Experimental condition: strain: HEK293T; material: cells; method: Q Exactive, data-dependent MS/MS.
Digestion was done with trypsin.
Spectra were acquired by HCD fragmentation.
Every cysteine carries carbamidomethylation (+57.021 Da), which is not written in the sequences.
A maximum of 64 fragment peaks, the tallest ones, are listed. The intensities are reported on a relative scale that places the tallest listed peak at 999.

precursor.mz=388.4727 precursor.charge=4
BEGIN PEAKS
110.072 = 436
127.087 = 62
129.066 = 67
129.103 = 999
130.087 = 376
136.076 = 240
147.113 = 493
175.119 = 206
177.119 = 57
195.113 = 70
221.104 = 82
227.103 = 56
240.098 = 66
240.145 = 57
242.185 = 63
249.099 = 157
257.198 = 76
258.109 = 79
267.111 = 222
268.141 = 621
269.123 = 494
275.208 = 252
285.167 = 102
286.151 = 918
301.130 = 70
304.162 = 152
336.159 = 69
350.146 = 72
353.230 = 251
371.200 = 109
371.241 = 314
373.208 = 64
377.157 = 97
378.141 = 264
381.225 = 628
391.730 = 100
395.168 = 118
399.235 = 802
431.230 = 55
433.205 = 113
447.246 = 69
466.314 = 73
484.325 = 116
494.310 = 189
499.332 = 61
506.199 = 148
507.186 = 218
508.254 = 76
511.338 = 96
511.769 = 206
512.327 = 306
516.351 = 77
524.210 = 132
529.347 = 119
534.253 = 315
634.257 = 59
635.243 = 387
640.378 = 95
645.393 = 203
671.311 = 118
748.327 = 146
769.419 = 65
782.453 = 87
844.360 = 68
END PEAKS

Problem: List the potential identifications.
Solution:
  ERILQEHEQIKK 0.99

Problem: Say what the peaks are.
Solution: y1 at 147.113, y2 at 275.208, y4 at 516.351, y5 at 645.393, y6 at 782.453, y6++ at 391.730, b2 at 286.151, b3 at 399.235, b5 at 640.378, b6 at 769.419, y1-H2O at 129.103, y1-NH3 at 130.087, y2-H2O at 257.198, y7-H2O++ at 447.246, y8-NH3++ at 511.769, b2-H2O at 268.141, b2-NH3 at 269.123, b3-H2O at 381.225, b4-H2O at 494.310, a3 at 371.241, internal QE-H2O at 240.098, internal IK at 242.185, internal EH-H2O at 249.099, internal QE at 258.109, internal EH at 267.111, internal QEH-H2O at 377.157, internal QEH at 395.168, internal LQEH at 508.254, internal RILQ at 511.338, internal QEHE at 524.210, immonium H at 110.072